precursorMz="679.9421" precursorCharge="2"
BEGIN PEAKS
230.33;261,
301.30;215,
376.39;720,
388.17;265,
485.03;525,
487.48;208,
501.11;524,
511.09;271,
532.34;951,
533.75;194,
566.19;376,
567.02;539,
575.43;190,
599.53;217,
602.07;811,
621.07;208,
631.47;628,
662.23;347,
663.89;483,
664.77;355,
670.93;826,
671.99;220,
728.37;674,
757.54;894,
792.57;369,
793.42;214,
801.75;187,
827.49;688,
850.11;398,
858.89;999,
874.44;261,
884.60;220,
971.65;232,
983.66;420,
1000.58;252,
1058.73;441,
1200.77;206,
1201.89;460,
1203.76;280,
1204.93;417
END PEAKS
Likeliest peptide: [+229.1629]-ASLGK[+42.0106]VGVK[+229.1629] (firm, 99%)
Modifications: a TMT 6/10/11-plex tag on the N-terminus, acetylation on K5 and a TMT 6/10/11-plex tag on K9
Calculated monoisotopic mass: 1357.8699 Da
Matched intensity: 41%
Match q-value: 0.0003
From protein: Proliferation marker protein Ki-67 (MKI67, P46013)
Assigned peaks: 532.34 = y3, 670.93 = prec-H2O++, 376.39 = y1, 827.49 = b6, 728.37 = b5, 631.47 = y4, 501.11 = b3, 1058.73 = y8, 983.66 = b8, 388.17 = b2, 971.65 = y7, 884.60 = b7, 301.30 = b1, 801.75 = y5

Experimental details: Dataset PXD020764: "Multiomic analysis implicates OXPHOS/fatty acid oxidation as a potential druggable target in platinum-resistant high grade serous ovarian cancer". The specimen is from Homo sapiens. Sample details: material: cells; health: high grade serous ovarian cancer; extract: acetyl-lysine peptide enrichment (acetylome); multiplexed conditions: cell line pairs (platinum-sensitive and resistant), carboplatin 8 h, 24 h or vehicle, plus bridge channel. Cleaved with trypsin. MS2 spectra: CID, acquired on Orbitrap Fusion. Fragment m/z values are accurate only to about 0.5.